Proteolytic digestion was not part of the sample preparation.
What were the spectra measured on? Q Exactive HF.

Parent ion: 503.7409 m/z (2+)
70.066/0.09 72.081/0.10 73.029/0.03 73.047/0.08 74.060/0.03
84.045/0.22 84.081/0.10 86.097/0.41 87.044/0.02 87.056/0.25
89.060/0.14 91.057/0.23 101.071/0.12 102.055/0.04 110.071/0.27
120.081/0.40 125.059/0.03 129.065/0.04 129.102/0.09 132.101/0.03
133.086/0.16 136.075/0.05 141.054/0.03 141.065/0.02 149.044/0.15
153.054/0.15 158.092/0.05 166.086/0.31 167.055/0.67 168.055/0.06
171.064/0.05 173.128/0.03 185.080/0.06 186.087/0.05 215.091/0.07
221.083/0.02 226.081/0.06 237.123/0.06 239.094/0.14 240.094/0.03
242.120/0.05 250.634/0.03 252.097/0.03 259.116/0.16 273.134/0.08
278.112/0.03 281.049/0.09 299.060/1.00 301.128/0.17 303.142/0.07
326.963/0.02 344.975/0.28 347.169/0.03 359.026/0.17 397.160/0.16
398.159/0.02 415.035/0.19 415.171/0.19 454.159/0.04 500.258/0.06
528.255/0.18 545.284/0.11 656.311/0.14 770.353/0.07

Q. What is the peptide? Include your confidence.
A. HYNLQNAF
Posterior probability: 98%
Runners-up: none close

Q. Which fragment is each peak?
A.
  84.045 immonium Q-17
  86.097 immonium L/I
  87.056 immonium N
  101.071 immonium Q
  110.071 immonium H
  120.081 immonium F
  136.075 immonium Y
  166.086 y1
  237.123 y2
  273.134 a2
  301.128 b2
  397.160 b3-18
  415.171 b3
  500.258 a4
  528.255 b4
  656.311 b5
  770.353 b6

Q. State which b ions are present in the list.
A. b2, b3, b4, b5 and b6.

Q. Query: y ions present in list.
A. y1 and y2.